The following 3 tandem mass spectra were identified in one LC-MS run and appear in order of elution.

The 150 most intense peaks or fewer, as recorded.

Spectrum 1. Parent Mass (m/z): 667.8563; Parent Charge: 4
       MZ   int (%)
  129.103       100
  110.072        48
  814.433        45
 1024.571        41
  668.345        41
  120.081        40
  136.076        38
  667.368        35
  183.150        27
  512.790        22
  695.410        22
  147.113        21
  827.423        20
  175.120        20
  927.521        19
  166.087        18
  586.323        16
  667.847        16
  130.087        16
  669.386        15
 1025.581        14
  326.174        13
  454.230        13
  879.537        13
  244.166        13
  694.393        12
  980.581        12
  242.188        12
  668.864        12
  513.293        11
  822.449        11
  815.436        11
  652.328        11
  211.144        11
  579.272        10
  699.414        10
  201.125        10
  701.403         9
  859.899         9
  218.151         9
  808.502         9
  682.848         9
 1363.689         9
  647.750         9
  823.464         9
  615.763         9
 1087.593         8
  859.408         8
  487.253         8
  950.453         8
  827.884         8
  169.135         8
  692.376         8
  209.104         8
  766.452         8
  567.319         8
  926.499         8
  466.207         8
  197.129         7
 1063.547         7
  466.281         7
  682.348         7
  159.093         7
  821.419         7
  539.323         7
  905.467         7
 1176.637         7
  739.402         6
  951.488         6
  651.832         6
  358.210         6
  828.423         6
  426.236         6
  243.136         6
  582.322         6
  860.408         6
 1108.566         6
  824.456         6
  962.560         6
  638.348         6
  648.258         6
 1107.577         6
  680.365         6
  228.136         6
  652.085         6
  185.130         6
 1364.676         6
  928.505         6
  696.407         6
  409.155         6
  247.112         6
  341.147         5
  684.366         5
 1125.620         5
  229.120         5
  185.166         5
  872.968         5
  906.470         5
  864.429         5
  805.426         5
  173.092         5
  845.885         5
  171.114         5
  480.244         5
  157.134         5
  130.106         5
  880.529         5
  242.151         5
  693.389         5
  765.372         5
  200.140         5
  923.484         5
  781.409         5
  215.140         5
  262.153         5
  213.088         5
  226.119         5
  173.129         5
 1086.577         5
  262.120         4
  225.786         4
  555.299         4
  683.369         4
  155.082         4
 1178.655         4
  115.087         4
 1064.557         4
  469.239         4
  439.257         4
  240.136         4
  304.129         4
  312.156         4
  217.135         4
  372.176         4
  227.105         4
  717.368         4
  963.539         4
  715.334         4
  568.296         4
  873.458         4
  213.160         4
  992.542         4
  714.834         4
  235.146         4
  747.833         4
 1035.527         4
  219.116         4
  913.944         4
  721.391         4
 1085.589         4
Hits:
#1 HAQEILEELLKPVDETQDIYKR via the M+1 peak 0.99
Explained intensity: 17%
Peak annotations: 175.120 [y1] | 466.281 [y3] | 694.393 [y5] | 822.449 [y6] | 1363.689 [y11] | 682.348 [y11++] | 209.104 [b2] | 466.207 [b4] | 692.376 [b6] | 821.419 [b7] | 950.453 [b8] | 1063.547 [b9] | 1176.637 [b10] | 701.403 [b12++] | 872.968 [b15++] | 805.426 [y6-NH3] | 1035.527 [y8-NH3] | 312.156 [PVD internal] | 372.176 [LEE internal] | 110.072 [imm(H)] | 136.076 [imm(Y)] | 682.848 [y11++ iso1] | 1064.557 [b9 iso1]

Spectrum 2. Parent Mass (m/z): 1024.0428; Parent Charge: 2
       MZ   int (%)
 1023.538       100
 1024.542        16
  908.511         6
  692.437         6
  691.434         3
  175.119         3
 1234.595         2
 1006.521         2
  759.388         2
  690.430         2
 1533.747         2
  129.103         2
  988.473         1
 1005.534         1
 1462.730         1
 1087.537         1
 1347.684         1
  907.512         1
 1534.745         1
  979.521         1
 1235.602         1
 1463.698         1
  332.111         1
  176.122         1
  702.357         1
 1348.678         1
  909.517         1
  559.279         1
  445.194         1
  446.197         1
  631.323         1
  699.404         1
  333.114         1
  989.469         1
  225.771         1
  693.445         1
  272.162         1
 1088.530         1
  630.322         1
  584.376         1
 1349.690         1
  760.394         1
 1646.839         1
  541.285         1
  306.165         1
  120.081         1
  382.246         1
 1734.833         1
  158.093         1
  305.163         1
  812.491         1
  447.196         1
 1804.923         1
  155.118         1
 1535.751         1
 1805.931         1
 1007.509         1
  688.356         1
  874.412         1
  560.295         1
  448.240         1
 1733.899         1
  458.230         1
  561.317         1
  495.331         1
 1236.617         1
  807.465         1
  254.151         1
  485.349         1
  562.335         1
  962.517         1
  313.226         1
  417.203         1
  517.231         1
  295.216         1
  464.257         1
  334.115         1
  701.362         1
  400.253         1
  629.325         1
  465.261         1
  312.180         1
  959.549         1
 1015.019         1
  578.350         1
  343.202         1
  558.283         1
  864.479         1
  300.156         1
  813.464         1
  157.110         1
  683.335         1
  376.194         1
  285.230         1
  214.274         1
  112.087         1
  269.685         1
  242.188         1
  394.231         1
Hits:
#1 KLASLADLFVNDAFGTAHR via the M+1 peak 0.99
Explained intensity: 69%
Peak annotations: 175.119 [y1] | 312.180 [y2] | 541.285 [y5] | 688.356 [y6] | 759.388 [y7] | 874.412 [y8] | 988.473 [y9] | 1087.537 [y10] | 1234.595 [y11] | 1347.684 [y12] | 1462.730 [y13] | 1533.747 [y14] | 1646.839 [y15] | 1733.899 [y16] | 1804.923 [y17] | 242.188 [b2] | 313.226 [b3] | 400.253 [b4] | 584.376 [b6] | 699.404 [b7] | 812.491 [b8] | 959.549 [b9] | 157.110 [y1-H2O] | 158.093 [y1-NH3] | 295.216 [b3-H2O] | 382.246 [b4-H2O] | 495.331 [b5-H2O] | 285.230 [a3] | 1015.019 [prec-NH3++] | 1023.538 [prec++] | 254.151 [LAS-H2O internal] | 272.162 [LAS internal] | 300.156 [LAD internal] | 112.087 [imm(R-NH3)] | 120.081 [imm(F)] | 176.122 [y1 iso1] | 760.394 [y7 iso1] | 989.469 [y9 iso1] | 1235.602 [y11 iso1] | 1348.678 [y12 iso1] | 1349.690 [y12 iso2] | 1534.745 [y14 iso1] | 1535.751 [y14 iso2] | 1805.931 [y17 iso1]

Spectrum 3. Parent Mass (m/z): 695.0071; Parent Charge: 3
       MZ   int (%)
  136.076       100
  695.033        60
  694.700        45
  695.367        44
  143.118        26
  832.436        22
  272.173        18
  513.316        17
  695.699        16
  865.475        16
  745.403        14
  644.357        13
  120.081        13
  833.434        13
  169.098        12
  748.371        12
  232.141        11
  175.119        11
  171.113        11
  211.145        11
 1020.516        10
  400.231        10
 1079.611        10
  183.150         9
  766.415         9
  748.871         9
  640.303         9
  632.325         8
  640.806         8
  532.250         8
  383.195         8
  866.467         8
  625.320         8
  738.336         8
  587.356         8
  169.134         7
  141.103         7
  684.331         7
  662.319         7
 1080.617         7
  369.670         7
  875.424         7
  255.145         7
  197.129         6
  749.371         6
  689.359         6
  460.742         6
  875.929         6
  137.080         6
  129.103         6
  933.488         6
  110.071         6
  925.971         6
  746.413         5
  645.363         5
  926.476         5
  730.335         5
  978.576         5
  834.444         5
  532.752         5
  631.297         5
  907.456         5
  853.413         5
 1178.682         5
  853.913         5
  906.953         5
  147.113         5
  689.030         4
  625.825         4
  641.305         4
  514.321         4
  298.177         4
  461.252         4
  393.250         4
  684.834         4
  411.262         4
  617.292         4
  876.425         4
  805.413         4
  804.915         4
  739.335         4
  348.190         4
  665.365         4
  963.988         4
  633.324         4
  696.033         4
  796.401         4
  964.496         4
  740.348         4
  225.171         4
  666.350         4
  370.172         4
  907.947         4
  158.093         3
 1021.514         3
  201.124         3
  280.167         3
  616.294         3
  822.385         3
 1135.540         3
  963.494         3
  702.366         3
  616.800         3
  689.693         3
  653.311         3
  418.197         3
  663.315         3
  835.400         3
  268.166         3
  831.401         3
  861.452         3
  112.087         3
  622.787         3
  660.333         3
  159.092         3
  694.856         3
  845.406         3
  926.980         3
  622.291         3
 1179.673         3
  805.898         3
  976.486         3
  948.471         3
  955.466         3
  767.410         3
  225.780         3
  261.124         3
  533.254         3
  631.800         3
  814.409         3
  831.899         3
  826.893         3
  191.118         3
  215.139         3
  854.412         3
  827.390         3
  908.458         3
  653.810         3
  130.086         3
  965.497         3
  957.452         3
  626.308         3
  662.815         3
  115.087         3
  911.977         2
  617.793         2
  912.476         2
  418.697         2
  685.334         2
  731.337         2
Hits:
#1 GIYPAVDPLDSTSTMLQPR plus a sodium ion in place of a proton (+21.982 Da), site not determined 0.90
Peak annotations: 175.119 [y1] | 272.173 [y2] | 400.231 [y3] | 513.316 [y4] | 644.357 [y5] | 745.403 [y6] | 832.436 [y7] | 933.488 [y8] | 1020.516 [y9] | 1135.540 [y10] | 826.893 [y15++] | 875.424 [y16++] | 171.113 [b2] | 835.400 [b8] | 158.093 [y1-NH3] | 255.145 [y2-NH3] | 143.118 [a2] | 141.103 [PA-CO internal] | 169.098 [PA internal] | 183.150 [PL-CO internal] | 211.145 [PL internal] | 261.124 [YP internal] | 268.166 [PAV internal] | 112.087 [imm(R-NH3)] | 136.076 [imm(Y)] | 137.080 [imm(Y) iso1] | 514.321 [y4 iso1] | 645.363 [y5 iso1] | 746.413 [y6 iso1] | 827.390 [y15++ iso1] | 833.434 [y7 iso1] | 834.444 [y7 iso2] | 875.929 [y16++ iso1] | 876.425 [y16++ iso2] | 1021.514 [y9 iso1]

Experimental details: Sample from Triticum aestivum. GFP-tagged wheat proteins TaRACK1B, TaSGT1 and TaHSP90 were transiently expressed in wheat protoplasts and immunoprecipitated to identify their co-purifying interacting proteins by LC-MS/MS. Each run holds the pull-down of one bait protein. Protoplasts harvested 16 h after transfection, lysed, immunoprecipitated on beads, glycine elution; SDS lysis, overnight trypsin digestion, C18 desalting; nanoLC (Easy nLC) Q Exactive LC-MS/MS, data-dependent acquisition. Conditions of this sample: material: protoplasts; genotype: transient expression of TaSGT1-GFP; treatment: bait TaSGT1-GFP; time: 16 h after transfection; extract: immunoprecipitation eluate. The proteins had been digested by trypsin. The experiment used HCD for fragmentation.